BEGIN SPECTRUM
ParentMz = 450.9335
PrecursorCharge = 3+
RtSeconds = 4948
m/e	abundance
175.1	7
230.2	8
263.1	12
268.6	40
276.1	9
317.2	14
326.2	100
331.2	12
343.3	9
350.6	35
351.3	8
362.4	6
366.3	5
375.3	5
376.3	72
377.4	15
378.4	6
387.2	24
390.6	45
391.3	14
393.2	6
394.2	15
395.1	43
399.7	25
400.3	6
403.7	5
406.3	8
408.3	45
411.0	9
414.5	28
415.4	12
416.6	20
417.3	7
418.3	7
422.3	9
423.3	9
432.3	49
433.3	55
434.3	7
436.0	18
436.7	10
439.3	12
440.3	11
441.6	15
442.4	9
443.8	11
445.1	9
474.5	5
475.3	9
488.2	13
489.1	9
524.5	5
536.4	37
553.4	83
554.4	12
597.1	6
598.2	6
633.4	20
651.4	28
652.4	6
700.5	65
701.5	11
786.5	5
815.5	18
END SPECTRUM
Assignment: (tmt)-LPLFDC(cam)K(tmt)
Assignment confidence: 99%
PTMs: a TMT 6/10/11-plex tag on the N-terminus, carbamidomethylation on C6 and a TMT 6/10/11-plex tag on K7
Precursor error: +0.3 ppm
Bonds covered: 5 of 6
Source protein: Ribulose bisphosphate carboxylase small subunit (cbbS, Q31NB2)
Residues: 60-66
Stretches of unproven order: P2-L3
Interpreted peaks: 326.2: y3 2+ | 343.3: b1 | 350.6: b4 2+ | 376.3: y1 | 377.4: y1 M+1 | 408.3: b5 2+ | 536.4: y2 | 553.4: b3 | 554.4: b3 M+1 | 633.4: y3-H2O | 651.4: y3 | 652.4: y3 M+1 | 700.5: b4 | 701.5: b4 M+1 | 815.5: b5

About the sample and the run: Sampled organism(s): Synechococcus elongatus PCC 7942 = FACHB-805. Sample conditions: strain: PCC 7942; time: dusk; extract: insoluble pellet fraction. The protease used was trypsin. Instrument: Orbitrap Fusion Lumos, CID. Expect fragment mass errors of up to 0.5 m/z.